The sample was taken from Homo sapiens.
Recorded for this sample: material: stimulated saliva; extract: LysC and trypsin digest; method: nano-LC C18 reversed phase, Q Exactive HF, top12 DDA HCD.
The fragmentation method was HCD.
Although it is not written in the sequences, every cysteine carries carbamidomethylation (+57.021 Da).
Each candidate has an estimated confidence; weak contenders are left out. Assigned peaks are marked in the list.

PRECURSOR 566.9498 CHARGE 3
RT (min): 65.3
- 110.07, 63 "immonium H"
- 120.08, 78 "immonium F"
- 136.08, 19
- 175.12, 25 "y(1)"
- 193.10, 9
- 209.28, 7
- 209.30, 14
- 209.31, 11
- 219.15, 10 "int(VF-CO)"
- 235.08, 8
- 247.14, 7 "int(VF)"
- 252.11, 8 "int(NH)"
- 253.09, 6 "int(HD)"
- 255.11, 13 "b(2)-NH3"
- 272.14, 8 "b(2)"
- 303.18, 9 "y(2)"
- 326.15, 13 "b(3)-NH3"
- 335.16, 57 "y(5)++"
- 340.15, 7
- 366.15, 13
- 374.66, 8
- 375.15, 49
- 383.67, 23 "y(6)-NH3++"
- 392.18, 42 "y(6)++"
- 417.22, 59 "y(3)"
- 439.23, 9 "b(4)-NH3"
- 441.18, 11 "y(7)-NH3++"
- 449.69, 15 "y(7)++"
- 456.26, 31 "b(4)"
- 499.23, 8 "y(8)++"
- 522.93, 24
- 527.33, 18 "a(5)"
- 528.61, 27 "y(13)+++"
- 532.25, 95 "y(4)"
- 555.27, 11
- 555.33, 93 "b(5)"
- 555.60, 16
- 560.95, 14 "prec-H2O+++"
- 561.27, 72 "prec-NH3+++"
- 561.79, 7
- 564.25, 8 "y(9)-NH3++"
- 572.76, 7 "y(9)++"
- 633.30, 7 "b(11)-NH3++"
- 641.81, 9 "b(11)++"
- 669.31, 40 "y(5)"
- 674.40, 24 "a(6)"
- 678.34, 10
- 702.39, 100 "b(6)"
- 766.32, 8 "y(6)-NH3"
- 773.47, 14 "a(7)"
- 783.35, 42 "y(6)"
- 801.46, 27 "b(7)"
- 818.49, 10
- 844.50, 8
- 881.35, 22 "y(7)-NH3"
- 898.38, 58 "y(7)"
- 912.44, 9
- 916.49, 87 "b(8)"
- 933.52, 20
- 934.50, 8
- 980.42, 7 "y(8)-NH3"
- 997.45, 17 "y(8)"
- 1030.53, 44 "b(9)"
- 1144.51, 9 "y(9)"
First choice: DRALVFVDNHDNQR [99%]
Elemental formula: C71H111N25O24 | Theoretical neutral mass: 1697.8234 Da | Mass error: +2.5 ppm | Order not shown by the fragments: A3-L4